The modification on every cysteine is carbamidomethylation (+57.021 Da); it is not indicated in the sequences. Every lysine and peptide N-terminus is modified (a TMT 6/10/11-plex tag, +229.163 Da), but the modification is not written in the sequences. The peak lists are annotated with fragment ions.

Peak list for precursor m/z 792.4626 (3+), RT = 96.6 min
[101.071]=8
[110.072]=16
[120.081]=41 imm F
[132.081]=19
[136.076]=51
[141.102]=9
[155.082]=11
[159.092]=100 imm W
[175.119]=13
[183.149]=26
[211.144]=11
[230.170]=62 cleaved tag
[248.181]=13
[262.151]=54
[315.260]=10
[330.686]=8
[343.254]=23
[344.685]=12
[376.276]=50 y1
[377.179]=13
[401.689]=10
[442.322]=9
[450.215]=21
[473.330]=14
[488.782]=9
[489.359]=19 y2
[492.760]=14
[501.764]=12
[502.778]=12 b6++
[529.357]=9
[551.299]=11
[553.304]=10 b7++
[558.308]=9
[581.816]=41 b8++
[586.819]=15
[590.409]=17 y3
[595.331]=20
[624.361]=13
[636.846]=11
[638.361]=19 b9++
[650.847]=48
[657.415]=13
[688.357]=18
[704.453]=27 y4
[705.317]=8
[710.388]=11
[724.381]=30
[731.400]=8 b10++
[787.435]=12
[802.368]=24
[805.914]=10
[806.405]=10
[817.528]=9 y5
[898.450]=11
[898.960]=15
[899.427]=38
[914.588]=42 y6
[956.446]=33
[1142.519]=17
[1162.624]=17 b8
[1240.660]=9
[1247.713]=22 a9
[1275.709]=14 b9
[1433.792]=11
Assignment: RFTCPLTGIWPINTLK
How sure: very strong
Other candidates: none
Modifications: only the fixed ones
Formula: C105[13C]8H181N25[15N]2O26S
Precursor error: +2.5 ppm
Backbone bonds with an ion: 10 of 15
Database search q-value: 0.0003

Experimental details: Material from Felis catus was analysed. The study looks for serum protein biomarkers of feline primary cardiomyopathy with congestive heart failure. Serum from cats with cardiomyopathy and congestive heart failure, cats with asymptomatic cardiomyopathy and healthy cats was compared by TMT-based quantitative proteomics. Each run is a TMT sixplex pool of five samples plus a pooled internal standard. Conditions of this sample: material: serum. Cleaved with trypsin. The mass spectrometer used for acquisition was Q Exactive.